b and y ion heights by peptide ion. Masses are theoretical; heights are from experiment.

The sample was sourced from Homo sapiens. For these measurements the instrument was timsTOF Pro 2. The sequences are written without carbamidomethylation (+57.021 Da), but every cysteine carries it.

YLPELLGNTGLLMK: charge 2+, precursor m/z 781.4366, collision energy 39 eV
1) '833.45' '100' [y8]
2) '946.54' '92' [y9]
3) '1188.67' '73' [y11]
4) '1285.72' '61' [y12]
5) '1059.62' '27' [y10]

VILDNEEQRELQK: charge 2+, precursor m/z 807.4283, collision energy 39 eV
1) '1339.69' '100' [b11]
2) '813.40' '96' [b7]
3) '517.30' '93' [y4]
4) '1467.74' '65' [b12]
5) '801.46' '63' [y6]
6) '1226.60' '60' [b10]
7) '1288.61' '58' [y10]
8) '1401.70' '51' [y11]
9) '1173.59' '27' [y9]

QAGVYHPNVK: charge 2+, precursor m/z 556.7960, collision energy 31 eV
1) '360.22' '100' [y3]
2) '913.49' '81' [y8]
3) '856.47' '60' [y7]
4) '757.40' '54' [y6]
5) '457.28' '41' [y4]
6) '984.53' '39' [y9]

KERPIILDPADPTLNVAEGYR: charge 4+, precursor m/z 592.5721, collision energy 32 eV
1) '723.90' '100' [b13 2+]
2) '483.29' '84' [b8 2+]
3) '694.35' '60' [y6]
4) '524.25' '57' [y4]
5) '395.20' '43' [y3]
6) '737.47' '33' [b6]
7) '965.58' '28' [b8]
8) '850.55' '25' [b7]
9) '595.28' '24' [y5]
10) '1248.69' '22' [b11]
11) '624.85' '12' [b11 2+]

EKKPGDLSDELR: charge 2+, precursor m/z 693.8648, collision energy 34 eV
1) '417.25' '100' [y3]
2) '1001.49' '65' [y9]
3) '386.24' '51' [b3]
4) '732.39' '44' [y6]
5) '904.44' '24' [y8]
6) '1129.58' '17' [y10]

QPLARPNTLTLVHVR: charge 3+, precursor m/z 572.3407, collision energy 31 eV
1) '566.34' '100' [b5]
2) '653.39' '78' [y11 2+]
3) '724.45' '64' [y6]
4) '623.40' '64' [y5]
5) '1149.67' '57' [y10]
6) '745.45' '52' [y13 2+]
7) '510.31' '44' [y4]
8) '837.53' '41' [y7]
9) '688.91' '38' [y12 2+]
10) '878.48' '37' [b8]
11) '793.98' '36' [y14 2+]
12) '938.58' '27' [y8]
13) '411.25' '26' [y3]

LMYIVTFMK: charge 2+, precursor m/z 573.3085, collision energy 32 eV
1) '425.22' '100' [y3]
2) '901.49' '82' [y7]
3) '526.27' '80' [y4]
4) '738.42' '68' [y6]
5) '625.34' '54' [y5]
6) '1032.53' '47' [y8]

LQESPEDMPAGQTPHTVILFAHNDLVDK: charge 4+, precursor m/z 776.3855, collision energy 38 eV
1) '262.14' '100' [y2]
2) '911.46' '56' [y8]
3) '242.15' '52' [b2]
4) '1038.55' '52' [y19 2+]
5) '529.77' '51' [y9 2+]
6) '1210.11' '51' [y22 2+]
7) '703.36' '49' [y6]
8) '458.22' '48' [b4]
9) '1058.53' '45' [y9]
10) '859.96' '45' [y15 2+]
11) '1003.03' '43' [y18 2+]
12) '1171.61' '41' [y10]
13) '1323.16' '39' [y24 2+]
14) '1087.07' '36' [y20 2+]
15) '684.32' '35' [b6]
16) '930.39' '33' [b8]
17) '420.71' '31' [y7 2+]
18) '474.29' '30' [y4]
19) '1096.54' '29' [b20 2+]
20) '371.19' '28' [b3]
21) '799.35' '27' [b7]
22) '910.49' '25' [y16 2+]
23) '589.32' '21' [y5]
24) '1284.69' '17' [y11]
25) '840.42' '16' [y7]
26) '295.16' '3' [y5 2+]

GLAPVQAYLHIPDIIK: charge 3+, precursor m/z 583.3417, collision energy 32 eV
1) '585.36' '100' [y5]
2) '948.59' '96' [y8]
3) '1310.75' '88' [y11]
4) '789.46' '79' [y14 2+]
5) '835.50' '63' [y7]
6) '698.44' '61' [y6]
7) '591.85' '57' [y10 2+]
8) '753.94' '50' [y13 2+]
9) '1111.65' '46' [y9]
10) '688.37' '6' [b13 2+]

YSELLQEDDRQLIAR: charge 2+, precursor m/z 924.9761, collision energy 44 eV
1) '600.38' '100' [y5]
2) '1093.47' '81' [b9]
3) '606.31' '68' [b5]
4) '871.51' '57' [y7]
5) '756.48' '55' [y6]
6) '734.37' '53' [b6]

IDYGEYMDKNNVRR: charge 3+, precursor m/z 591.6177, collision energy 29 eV
1) '830.38' '100' [y13 2+]
2) '393.74' '51' [y6 2+]
3) '392.18' '45' [b3]
4) '658.37' '40' [y5]
5) '662.82' '35' [y10 2+]
6) '691.34' '35' [y11 2+]
7) '578.25' '28' [b5]
8) '598.30' '27' [y9 2+]
9) '516.77' '26' [y8 2+]
10) '772.87' '26' [y12 2+]
11) '229.12' '16' [b2]
12) '1324.64' '15' [y10]
13) '786.47' '11' [y6]

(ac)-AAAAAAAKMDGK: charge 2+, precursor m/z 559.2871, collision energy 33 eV
1) '256.13' '100' [b3]
2) '398.20' '61' [b5]
3) '720.37' '60' [y7]
4) '327.17' '53' [b4]
5) '791.41' '38' [y8]
6) '862.45' '36' [y9]
7) '933.48' '32' [y10]